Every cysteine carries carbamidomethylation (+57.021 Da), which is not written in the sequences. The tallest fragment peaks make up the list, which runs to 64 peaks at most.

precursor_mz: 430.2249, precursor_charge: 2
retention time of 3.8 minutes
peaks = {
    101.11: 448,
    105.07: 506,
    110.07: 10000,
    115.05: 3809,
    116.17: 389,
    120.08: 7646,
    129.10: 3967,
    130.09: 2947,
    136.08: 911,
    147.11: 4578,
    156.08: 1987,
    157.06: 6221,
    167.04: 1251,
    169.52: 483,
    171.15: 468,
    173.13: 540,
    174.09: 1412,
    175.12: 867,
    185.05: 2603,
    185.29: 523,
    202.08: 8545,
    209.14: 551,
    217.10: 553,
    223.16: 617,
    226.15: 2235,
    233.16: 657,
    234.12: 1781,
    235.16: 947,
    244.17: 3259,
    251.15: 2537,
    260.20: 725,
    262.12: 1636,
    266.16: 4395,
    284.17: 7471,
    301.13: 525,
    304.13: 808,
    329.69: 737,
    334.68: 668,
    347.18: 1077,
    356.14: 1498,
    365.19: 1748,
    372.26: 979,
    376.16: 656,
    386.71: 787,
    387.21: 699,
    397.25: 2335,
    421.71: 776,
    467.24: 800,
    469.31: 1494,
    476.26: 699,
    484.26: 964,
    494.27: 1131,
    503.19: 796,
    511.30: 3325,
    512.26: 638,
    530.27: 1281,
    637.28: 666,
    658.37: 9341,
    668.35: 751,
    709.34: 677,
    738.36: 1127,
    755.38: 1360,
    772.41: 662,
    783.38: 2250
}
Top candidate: SNFNLHK [99%]
Molecular formula: C38H58N12O11; Monoisotopic mass: 858.4348 Da; Error: +0.5 ppm; Bonds covered: 6 of 6
Interpreted peaks: 147.11 [y1], 284.17 [y2], 397.25 [y3], 511.30 [y4], 658.37 [y5], 329.69 [y5(2+)], 772.41 [y6], 386.71 [y6(2+)], 202.08 [b2], 129.10 [y1-18], 130.09 [y1-17], 266.16 [y2-18], 494.27 [y4-17], 755.38 [y6-17], 185.05 [b2-17], 174.09 [a2], 421.71 [parent-17(2+)], 223.16 [internal-LH-28], 234.12 [internal-NF-28], 251.15 [internal-LH], 262.12 [internal-NF], 365.19 [internal-NLH], 376.16 [internal-NFN], 512.26 [internal-FNLH], 101.11 [immonium K], 110.07 [immonium H], 120.08 [immonium F]

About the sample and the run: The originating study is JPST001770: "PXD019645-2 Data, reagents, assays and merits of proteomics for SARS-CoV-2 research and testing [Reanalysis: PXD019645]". Digestion was done with trypsin. Acquired on Orbitrap Fusion Lumos.